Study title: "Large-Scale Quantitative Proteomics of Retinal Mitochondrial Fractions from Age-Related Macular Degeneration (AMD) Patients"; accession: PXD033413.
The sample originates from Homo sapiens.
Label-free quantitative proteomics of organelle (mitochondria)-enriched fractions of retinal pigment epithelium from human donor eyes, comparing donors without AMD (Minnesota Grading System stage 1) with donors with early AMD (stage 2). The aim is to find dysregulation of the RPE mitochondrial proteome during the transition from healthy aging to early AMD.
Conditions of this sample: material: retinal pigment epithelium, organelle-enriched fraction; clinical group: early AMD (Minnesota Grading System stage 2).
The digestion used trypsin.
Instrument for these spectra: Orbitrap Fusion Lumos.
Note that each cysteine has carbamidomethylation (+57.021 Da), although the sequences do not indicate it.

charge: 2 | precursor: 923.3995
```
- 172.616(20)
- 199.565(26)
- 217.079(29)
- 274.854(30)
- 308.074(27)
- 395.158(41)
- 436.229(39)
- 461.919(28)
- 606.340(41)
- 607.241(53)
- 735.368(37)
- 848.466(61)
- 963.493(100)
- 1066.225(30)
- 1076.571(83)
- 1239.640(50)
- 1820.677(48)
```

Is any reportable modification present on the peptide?
No, none to report.

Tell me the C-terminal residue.
R, that is, arginine.

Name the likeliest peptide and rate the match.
{"TDDDCYIDLEAVFNR": "very high"}

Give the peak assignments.
217.079 -> b2, 436.229 -> y3, 606.340 -> y5, 735.368 -> y6, 848.466 -> y7, 963.493 -> y8, 1076.571 -> y9, 1239.640 -> y10

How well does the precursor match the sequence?
The m/z should be 923.4016 in theory, so the error is -2.3 ppm.

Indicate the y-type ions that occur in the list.
y3, y5, y6, y7, y8, y9 and y10.

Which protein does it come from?
UDP-GalNAc:beta-1,3-N-acetylgalactosaminyltransferase 2 (B3GALNT2, Q8NCR0), residues 355 to 369.

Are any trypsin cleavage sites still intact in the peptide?
There are none.